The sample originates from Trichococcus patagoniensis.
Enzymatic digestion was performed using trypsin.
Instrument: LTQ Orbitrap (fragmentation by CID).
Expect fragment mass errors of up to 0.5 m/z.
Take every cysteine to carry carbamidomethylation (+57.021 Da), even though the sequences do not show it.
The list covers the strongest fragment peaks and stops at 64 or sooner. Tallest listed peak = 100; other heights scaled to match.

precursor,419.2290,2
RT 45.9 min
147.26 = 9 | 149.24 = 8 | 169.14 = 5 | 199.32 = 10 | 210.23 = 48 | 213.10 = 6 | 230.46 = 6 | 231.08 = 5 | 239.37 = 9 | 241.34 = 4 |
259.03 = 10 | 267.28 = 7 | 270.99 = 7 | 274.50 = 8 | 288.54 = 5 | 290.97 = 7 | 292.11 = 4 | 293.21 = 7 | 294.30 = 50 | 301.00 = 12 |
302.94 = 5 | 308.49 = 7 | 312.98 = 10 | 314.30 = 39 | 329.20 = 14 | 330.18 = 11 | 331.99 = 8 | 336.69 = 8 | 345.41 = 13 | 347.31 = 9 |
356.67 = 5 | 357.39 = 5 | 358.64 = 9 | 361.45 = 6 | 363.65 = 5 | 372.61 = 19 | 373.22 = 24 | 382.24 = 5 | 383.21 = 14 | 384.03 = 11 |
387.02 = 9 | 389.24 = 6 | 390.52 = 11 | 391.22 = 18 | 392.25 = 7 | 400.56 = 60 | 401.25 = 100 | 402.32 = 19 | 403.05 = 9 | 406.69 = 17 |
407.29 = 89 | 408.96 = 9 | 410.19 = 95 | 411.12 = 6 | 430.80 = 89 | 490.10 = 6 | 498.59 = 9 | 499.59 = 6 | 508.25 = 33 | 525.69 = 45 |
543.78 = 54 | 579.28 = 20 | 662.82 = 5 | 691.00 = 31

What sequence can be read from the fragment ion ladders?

A precursor at m/z 419.2290 with charge 2+ means a neutral mass of 836.443 Da.

The y ladder begins at 19.018 (water plus a proton) and is read from the C-terminus:
y1 147.26: +128.24 = K/Q
y2 294.30: +147.04 = F
y3 407.29: +112.99 = L/I
y4 508.25: +100.96 = T
y5 579.28: +71.03 = A
Intact peptide (MH+) less the final y ion: 258.17 = a gap consistent with E + E

Combined: <258.17>ATLF(K/Q). These steps give only the mass of each gap. Any L could be I.

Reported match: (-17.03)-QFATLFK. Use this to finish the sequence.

(-17.03)-QF weighs 258.100, for the gap of 258.17.
Peptide mass: 836.443 Da (calculated).

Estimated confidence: 0.98
Peak labels: y1 147.26, a2 231.08, b2 259.03, y2 294.30, b3-NH3 312.98, y3-H2O 389.24, y3 407.29, precursor-H2O++ 410.19, y4 508.25, y5 579.28